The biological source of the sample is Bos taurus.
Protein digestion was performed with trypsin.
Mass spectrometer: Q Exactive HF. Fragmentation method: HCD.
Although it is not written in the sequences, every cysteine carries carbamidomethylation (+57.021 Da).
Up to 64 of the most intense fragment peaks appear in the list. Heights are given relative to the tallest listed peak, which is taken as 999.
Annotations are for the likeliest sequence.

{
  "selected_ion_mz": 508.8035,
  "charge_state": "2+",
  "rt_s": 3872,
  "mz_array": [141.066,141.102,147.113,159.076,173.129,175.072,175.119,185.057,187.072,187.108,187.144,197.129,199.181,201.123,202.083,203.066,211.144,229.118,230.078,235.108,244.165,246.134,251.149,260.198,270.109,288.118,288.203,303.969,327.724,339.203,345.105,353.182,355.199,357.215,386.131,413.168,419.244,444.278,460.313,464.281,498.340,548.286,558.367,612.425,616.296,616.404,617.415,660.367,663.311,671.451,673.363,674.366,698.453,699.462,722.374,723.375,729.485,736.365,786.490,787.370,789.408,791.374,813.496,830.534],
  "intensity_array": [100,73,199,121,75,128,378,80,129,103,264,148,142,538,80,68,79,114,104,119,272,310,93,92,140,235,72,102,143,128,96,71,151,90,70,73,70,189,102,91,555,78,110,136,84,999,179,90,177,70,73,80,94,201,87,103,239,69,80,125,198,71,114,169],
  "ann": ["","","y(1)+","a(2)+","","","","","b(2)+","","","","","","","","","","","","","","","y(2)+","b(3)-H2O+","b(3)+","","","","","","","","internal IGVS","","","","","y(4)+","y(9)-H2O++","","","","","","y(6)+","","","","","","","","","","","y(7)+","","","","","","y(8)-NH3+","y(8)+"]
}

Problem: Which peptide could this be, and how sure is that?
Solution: ADTIGVSLIK - confident

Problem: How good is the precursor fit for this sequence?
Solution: theoretical_mz=508.8030; error=+1.1 ppm.

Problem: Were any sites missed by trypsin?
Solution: No missed sites.

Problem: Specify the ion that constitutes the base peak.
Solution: m/z 616.404 is labelled y(6)+, which refers to the last 6 residues (GVSLIK), charge 1+.